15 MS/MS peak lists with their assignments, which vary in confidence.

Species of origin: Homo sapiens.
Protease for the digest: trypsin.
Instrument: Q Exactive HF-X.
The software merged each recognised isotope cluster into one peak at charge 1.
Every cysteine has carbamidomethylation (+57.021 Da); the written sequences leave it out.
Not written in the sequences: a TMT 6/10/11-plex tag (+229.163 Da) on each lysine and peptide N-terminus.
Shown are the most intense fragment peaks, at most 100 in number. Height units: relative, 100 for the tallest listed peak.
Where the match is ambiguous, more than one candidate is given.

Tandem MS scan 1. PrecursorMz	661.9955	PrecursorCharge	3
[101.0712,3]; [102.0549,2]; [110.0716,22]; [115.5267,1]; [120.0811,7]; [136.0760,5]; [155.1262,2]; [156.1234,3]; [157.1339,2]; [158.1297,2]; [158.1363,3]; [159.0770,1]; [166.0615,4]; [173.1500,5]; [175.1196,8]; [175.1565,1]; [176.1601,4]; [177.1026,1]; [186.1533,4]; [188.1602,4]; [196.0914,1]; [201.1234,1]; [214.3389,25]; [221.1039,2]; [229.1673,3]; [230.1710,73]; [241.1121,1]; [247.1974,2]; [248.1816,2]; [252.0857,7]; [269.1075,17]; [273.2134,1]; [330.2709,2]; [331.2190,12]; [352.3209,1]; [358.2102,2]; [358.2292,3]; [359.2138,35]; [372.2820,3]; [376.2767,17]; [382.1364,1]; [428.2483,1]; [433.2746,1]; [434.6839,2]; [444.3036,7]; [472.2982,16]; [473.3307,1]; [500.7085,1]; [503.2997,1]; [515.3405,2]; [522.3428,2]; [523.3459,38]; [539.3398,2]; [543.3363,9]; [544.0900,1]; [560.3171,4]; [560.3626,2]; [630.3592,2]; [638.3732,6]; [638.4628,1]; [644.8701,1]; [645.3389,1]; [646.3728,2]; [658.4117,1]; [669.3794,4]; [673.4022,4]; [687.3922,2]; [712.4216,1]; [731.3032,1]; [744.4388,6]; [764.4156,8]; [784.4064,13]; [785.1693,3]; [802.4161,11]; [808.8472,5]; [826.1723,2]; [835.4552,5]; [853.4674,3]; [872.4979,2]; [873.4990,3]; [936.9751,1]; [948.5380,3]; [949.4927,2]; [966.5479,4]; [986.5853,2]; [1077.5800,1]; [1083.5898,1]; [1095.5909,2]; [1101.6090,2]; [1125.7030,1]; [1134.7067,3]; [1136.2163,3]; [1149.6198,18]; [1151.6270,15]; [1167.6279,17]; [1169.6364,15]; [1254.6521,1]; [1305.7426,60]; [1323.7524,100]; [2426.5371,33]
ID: no confident match

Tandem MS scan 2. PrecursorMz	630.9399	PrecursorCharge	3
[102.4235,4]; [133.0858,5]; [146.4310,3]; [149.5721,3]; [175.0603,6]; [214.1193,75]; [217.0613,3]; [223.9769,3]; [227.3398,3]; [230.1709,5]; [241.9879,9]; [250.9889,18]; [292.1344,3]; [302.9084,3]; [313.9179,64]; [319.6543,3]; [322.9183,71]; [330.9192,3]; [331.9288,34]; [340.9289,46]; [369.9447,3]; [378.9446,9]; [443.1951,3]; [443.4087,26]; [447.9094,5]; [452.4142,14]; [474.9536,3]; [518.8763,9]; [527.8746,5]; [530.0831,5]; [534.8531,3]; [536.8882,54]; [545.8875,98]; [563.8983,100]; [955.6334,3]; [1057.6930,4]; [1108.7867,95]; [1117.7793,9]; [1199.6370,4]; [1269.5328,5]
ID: no peptide assigned

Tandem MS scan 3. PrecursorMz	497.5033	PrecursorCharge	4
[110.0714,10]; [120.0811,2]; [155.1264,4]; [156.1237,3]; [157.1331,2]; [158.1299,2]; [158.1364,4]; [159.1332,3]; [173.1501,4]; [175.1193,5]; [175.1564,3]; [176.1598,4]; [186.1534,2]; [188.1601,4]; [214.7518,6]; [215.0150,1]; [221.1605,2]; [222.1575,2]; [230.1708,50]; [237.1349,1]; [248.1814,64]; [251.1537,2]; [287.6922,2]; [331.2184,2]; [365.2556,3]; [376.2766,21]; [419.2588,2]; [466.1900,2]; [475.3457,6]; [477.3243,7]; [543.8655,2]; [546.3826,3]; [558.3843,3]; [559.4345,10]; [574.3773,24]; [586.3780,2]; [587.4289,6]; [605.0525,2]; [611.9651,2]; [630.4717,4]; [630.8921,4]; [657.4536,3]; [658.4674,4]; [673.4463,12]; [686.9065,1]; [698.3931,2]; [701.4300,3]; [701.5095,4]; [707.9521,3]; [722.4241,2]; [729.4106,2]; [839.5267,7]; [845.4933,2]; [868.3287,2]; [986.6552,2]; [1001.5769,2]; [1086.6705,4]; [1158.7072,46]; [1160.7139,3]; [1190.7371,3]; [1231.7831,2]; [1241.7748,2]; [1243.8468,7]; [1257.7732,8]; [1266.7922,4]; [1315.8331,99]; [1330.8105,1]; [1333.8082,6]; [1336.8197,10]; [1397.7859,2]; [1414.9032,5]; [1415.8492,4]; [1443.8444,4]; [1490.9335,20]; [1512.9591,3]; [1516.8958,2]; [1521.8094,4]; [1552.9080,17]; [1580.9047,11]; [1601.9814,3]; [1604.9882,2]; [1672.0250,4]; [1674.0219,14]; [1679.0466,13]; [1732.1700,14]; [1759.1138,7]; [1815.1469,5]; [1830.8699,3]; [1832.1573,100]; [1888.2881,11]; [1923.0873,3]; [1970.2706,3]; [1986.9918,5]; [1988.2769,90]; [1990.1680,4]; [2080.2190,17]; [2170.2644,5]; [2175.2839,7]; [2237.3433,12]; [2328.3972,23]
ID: unidentified

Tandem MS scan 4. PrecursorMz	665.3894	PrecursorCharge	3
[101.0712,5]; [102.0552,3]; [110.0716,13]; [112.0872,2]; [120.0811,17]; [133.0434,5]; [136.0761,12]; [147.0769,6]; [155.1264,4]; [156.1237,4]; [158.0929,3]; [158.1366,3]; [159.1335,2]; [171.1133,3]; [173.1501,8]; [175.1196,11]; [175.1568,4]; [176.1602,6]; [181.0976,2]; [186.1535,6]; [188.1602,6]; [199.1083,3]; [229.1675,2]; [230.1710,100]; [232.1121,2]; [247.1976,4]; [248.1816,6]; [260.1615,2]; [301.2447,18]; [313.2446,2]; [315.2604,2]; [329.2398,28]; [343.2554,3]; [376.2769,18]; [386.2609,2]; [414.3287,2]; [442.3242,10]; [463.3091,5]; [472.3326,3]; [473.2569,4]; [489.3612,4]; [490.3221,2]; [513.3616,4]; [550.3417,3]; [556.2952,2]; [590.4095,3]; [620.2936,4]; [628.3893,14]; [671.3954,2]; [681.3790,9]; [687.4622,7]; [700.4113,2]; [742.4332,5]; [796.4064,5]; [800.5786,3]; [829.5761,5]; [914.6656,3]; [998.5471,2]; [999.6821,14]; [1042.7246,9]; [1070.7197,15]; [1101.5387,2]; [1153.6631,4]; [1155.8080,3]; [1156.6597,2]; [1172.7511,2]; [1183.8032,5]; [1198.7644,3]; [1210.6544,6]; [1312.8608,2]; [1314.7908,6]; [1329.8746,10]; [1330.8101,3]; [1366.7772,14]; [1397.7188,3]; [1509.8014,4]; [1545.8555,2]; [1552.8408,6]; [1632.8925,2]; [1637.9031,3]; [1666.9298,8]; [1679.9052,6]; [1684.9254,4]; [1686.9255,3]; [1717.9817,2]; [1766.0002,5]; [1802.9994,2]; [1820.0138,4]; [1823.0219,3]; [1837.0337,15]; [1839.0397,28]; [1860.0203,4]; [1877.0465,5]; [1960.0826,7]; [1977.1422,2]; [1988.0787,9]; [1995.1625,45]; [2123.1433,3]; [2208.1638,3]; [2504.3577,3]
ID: unknown

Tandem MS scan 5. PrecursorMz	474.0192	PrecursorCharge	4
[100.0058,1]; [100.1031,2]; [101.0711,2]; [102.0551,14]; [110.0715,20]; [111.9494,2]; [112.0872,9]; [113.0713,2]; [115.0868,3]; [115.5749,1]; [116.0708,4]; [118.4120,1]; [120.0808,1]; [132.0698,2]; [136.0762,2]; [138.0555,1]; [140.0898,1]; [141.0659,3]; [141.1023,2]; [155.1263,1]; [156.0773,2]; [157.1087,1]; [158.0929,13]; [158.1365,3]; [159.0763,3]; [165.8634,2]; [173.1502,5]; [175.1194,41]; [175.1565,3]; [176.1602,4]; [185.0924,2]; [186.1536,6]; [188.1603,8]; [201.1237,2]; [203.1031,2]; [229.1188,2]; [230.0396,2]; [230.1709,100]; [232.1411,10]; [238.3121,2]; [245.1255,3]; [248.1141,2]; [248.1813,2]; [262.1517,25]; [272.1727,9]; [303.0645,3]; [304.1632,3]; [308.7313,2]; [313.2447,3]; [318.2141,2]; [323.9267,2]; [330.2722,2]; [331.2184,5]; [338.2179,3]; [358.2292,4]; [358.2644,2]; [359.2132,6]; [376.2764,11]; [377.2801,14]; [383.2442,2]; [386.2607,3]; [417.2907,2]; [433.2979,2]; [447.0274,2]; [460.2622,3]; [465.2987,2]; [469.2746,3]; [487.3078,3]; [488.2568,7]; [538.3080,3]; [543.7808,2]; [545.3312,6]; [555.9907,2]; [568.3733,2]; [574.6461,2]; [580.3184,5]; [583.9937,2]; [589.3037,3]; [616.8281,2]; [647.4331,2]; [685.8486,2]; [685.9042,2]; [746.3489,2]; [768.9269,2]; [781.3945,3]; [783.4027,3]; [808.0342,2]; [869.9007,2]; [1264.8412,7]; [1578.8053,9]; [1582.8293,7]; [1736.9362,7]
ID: EEEEKEKER
ID confidence: 0.70
Alternative assignments: another sequence or form (0.30)
Peak labels:
E immonium: 102.0551
R-NH3 immonium: 112.0872
y1-H2O: 157.1087
y1-NH3: 158.0929
y1: 175.1194
whole tag: 230.1709
y2: 304.1632
y3^2: 331.2184
b1: 359.2132
y5^3: 383.2442
a2: 460.2622
y7^3: 469.2746
b2: 488.2568
a3: 589.3037
b6^2: 616.8281
b4: 746.3489

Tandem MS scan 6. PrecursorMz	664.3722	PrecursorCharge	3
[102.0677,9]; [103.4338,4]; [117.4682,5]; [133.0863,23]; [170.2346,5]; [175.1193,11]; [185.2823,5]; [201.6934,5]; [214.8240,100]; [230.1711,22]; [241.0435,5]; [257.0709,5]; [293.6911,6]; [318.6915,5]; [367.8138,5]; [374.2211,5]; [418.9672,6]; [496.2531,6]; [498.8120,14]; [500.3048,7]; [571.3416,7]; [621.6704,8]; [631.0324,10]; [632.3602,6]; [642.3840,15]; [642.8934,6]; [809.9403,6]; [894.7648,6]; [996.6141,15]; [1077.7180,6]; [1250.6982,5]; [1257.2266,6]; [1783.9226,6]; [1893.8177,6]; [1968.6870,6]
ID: no reliable match

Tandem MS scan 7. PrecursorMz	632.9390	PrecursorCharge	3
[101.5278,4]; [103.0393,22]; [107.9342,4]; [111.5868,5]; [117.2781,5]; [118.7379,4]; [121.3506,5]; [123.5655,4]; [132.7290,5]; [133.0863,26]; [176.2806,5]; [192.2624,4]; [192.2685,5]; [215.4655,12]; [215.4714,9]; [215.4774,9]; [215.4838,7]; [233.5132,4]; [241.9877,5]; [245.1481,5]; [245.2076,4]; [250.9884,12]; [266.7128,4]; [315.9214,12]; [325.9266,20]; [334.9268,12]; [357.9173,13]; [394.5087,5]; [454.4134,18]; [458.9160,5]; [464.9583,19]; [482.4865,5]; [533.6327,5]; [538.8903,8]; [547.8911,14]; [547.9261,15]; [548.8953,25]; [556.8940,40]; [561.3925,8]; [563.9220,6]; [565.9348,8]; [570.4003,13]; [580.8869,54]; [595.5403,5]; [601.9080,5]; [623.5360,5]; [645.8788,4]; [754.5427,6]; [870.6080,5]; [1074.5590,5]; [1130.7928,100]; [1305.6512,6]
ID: unassigned

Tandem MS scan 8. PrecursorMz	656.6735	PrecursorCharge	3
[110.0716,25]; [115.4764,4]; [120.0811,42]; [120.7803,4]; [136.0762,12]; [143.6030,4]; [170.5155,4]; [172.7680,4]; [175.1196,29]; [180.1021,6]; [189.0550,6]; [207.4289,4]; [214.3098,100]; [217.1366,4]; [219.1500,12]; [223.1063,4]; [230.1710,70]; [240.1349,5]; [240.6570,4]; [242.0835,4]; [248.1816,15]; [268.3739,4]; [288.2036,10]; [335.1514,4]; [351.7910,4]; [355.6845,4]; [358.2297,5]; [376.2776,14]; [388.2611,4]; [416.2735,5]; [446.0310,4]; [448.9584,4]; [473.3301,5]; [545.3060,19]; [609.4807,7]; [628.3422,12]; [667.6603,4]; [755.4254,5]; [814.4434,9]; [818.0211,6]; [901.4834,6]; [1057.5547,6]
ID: unassigned

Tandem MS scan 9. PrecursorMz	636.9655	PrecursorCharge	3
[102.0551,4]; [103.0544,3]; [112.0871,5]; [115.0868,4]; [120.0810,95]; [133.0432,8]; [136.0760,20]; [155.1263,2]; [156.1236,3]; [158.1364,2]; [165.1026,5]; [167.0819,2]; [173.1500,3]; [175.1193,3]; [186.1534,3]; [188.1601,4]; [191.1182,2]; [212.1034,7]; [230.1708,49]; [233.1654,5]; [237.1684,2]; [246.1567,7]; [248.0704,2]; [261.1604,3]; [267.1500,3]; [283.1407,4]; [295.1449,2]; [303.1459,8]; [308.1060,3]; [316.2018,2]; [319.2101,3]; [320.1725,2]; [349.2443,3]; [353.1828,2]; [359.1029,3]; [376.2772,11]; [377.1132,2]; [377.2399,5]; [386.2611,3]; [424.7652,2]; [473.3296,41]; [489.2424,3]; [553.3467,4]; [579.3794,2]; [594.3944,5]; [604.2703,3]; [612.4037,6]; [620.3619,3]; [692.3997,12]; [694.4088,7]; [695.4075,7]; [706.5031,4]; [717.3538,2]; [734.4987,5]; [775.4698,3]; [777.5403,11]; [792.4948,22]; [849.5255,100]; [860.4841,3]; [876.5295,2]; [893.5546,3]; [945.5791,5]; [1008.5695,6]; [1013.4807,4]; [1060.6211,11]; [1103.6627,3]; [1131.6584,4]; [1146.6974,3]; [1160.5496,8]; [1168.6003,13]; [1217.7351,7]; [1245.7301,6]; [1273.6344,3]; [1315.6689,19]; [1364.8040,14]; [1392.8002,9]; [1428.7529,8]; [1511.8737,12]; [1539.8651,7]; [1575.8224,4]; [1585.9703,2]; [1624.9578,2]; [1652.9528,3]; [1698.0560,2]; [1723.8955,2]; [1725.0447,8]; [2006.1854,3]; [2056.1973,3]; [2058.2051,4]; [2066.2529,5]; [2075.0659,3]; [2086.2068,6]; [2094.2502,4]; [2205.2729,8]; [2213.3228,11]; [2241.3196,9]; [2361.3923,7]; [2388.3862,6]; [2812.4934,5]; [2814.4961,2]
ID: unidentified

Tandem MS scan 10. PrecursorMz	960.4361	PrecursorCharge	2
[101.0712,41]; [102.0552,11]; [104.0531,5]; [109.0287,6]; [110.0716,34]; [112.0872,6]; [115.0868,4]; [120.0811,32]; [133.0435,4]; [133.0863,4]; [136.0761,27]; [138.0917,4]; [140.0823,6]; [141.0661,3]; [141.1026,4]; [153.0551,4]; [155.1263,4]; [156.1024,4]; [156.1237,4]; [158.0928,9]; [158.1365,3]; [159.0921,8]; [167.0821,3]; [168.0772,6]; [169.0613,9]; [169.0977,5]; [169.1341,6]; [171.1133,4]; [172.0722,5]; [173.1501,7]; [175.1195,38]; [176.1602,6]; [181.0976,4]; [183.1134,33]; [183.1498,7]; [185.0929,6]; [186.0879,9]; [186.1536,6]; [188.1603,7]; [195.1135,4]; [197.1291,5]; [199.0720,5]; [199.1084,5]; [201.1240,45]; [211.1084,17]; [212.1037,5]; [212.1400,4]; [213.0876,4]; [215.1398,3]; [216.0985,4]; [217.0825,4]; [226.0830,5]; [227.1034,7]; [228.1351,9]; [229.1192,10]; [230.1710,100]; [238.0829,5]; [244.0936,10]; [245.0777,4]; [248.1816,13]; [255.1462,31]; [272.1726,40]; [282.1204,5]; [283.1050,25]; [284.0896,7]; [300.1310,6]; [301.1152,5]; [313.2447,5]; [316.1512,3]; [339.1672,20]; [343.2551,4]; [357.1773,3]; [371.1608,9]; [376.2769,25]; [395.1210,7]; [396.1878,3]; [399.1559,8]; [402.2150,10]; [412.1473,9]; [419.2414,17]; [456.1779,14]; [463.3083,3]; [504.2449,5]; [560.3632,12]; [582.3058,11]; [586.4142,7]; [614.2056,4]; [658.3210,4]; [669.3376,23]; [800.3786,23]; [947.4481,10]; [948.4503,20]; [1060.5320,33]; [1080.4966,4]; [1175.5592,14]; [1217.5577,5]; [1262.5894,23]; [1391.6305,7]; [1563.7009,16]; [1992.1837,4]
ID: no reliable match

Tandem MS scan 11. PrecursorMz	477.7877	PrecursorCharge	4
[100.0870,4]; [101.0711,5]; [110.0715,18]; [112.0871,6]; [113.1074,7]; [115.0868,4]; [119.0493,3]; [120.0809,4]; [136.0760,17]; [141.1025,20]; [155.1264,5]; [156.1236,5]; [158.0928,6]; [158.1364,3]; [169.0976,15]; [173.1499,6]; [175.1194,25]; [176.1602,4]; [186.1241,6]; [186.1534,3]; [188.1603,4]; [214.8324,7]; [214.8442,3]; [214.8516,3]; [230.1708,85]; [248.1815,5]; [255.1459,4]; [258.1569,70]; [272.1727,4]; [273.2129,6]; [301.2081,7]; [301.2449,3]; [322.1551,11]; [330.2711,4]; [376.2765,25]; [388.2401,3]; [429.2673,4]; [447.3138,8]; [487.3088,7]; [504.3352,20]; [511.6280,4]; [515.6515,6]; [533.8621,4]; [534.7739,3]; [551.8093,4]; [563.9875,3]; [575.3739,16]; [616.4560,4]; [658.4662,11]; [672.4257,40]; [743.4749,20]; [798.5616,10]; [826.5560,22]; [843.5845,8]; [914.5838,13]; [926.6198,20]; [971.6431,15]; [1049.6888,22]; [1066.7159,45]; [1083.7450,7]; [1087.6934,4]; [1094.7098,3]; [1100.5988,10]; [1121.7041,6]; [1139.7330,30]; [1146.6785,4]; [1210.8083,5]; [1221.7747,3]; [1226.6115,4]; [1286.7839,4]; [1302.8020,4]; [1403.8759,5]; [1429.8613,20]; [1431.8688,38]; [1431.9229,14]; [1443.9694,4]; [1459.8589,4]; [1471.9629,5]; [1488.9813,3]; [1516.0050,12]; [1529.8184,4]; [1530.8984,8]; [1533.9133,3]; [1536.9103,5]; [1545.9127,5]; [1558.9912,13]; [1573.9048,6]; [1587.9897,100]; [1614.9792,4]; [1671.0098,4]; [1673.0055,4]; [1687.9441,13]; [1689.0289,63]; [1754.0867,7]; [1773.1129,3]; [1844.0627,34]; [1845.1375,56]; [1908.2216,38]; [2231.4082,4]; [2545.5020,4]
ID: unassigned

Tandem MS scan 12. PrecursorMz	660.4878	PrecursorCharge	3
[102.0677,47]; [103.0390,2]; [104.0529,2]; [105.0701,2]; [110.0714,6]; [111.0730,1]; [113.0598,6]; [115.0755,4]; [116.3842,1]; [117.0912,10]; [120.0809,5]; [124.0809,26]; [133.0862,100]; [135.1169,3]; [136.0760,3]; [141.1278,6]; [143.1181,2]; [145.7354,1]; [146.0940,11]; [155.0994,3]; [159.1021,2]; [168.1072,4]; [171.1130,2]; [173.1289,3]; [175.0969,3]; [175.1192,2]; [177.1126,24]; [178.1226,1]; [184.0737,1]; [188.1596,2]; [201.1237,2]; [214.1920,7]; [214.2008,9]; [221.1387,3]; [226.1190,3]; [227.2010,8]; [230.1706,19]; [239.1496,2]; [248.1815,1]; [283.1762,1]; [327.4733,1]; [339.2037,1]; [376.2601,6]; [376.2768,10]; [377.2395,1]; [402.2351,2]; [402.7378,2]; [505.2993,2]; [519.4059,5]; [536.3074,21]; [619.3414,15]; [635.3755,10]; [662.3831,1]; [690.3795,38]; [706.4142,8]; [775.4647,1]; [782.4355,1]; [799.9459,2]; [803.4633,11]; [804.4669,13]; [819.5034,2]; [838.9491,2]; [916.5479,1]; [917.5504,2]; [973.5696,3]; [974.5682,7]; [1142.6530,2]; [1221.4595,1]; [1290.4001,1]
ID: unassigned

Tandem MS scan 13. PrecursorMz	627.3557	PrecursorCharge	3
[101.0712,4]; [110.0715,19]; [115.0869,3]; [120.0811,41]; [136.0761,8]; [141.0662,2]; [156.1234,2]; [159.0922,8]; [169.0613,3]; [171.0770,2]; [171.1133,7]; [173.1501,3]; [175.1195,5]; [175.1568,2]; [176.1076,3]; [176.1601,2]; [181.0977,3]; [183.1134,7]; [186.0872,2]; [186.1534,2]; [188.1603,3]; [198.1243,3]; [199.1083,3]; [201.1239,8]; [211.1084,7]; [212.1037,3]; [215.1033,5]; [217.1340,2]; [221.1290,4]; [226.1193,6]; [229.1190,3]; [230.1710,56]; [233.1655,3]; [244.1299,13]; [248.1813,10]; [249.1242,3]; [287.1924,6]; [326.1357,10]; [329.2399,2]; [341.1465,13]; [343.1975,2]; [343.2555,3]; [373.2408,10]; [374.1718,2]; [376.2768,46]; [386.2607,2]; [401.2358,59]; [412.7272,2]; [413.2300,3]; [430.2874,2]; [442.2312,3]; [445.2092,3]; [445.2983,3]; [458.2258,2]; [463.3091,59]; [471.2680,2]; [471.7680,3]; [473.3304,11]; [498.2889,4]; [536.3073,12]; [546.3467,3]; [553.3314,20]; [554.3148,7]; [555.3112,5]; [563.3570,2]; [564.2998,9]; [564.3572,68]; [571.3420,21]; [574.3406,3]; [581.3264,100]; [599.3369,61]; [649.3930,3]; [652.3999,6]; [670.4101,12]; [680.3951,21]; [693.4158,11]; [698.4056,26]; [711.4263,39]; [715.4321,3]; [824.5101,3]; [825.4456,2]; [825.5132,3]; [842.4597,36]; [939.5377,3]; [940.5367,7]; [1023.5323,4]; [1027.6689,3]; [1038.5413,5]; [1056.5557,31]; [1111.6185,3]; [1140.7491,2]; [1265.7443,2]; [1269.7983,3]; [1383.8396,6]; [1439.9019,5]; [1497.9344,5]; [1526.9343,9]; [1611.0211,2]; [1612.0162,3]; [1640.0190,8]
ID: unknown

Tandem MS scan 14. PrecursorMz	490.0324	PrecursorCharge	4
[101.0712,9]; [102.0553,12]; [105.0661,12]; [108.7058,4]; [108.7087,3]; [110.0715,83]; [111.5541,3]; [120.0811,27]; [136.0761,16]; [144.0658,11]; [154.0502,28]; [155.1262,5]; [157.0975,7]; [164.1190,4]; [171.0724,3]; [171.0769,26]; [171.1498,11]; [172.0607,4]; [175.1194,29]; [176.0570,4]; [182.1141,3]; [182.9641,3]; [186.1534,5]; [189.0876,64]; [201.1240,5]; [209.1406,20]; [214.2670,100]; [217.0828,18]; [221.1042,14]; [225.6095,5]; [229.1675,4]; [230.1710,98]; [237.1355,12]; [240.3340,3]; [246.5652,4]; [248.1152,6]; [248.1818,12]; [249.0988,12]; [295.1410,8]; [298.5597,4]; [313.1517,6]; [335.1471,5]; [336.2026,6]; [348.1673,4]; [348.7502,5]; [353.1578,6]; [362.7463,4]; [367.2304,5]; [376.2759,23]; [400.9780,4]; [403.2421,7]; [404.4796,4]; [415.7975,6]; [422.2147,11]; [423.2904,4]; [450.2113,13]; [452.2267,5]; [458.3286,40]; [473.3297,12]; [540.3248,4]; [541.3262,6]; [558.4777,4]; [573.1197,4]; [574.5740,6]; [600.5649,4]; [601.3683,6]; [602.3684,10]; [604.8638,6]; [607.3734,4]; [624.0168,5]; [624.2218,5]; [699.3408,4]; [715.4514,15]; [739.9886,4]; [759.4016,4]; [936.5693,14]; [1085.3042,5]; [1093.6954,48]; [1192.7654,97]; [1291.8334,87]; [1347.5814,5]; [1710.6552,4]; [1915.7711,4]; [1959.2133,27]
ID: no peptide assigned

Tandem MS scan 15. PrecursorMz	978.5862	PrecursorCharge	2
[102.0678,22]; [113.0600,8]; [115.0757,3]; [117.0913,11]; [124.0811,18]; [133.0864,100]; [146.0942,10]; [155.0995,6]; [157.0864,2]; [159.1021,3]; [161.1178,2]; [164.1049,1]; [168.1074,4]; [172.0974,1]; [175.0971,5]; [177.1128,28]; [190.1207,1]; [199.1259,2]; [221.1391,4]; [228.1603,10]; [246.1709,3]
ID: no reliable match